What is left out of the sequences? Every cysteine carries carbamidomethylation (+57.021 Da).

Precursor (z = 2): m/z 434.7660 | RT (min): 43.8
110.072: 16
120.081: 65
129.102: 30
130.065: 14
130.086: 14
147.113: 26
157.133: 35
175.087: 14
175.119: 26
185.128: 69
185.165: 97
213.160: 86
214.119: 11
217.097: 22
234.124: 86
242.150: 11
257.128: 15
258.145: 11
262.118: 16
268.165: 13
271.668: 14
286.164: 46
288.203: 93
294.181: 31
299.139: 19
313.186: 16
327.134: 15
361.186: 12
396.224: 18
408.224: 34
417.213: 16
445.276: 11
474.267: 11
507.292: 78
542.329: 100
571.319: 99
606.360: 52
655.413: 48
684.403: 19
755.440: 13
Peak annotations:
- 175.12: y(1) +R
- 288.20: y(2) +I
- 474.27: y(4) +AD
- 571.32: y(5) +P
- 286.16: y(5)^2
- 684.40: y(6) +L
- 755.44: y(7) +A
- 185.13: b(2) +LA
- 157.13: a(2)
Top hit: LALPADIR (99%)
Formula: C39H69N11O11
Precursor mass error: -0.4 ppm
Backbone bonds with an ion: 6 of 7
Protein match: N-alpha-acetyltransferase 25, NatB auxiliary subunit (Naa25, Q8BWZ3)
Protein's organism: Mus musculus
Neutral mass: 867.517 Da
Probably co-isolated: NFVVNFK/2 at m/z 434.24, with y(1) 147.11, b(2) 262.12, y(2) 294.18, b(3) 361.19, y(3) 408.22, y(4) 507.29, y(5) 606.36

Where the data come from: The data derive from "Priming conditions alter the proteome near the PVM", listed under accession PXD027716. Source species: Mus musculus. The proteins were cleaved with trypsin. Measured on Q Exactive HF (HCD).